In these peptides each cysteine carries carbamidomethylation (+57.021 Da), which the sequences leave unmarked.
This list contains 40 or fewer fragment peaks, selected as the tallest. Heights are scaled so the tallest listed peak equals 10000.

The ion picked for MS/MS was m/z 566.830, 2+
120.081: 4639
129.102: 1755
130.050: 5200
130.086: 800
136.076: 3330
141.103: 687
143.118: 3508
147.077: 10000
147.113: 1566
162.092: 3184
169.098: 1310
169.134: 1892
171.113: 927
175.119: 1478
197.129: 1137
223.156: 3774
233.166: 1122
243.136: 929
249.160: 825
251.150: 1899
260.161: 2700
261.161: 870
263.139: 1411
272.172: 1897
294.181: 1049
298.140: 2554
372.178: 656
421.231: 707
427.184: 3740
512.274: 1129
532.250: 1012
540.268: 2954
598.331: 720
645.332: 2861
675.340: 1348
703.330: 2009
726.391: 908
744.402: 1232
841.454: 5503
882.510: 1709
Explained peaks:
ion	m/z
y(1)	147.113
y(2)	294.181
y(7)	882.510
b(2)	251.150
b(5)	598.331
b(6)	726.391
y(1)-H2O	129.102
y(1)-NH3	130.086
a(2)	223.156
F immonium	120.081
Peptide matches:
1) HITFVQLFK (near certain, 99%)
Monoisotopic mass: 1131.6441 Da; Cleavages seen: 5 of 8; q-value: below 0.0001; Order taken from the database: H1-I2, T3-V5

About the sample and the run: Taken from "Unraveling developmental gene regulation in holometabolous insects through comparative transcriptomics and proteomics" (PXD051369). This sample is of Bombyx mori origin. Recorded for this sample: material: whole animal; time: pupa, day 3 post-pupation; stage: pupa. The digestion used trypsin. Precursors were fragmented using HCD; instrument: Orbitrap Exploris 480.